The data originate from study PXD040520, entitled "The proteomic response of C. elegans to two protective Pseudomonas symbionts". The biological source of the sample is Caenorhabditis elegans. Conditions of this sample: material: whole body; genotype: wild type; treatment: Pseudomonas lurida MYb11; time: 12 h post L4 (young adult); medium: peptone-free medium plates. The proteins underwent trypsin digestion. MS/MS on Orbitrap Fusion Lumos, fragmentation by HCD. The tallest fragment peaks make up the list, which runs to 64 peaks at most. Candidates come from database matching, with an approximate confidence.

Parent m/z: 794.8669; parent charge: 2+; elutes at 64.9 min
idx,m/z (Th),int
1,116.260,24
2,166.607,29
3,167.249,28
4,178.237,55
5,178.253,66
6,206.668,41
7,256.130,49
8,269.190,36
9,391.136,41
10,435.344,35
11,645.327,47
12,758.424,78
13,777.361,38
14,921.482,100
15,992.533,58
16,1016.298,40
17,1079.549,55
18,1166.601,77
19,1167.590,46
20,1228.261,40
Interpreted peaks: y8 (921.482); y7 (758.424); y11 (1166.601); y9 (992.533); y10 (1079.549); y6 (645.327)
Interpretation: TSSM[Oxidation]SSAYLQGDVAR
Conf.: very likely
PTMs: oxidation on M4 | Elemental formula: C64H105N19O26S | Matched intensity: 42% | Species: Caenorhabditis elegans | Neutral mass: 1587.719 Da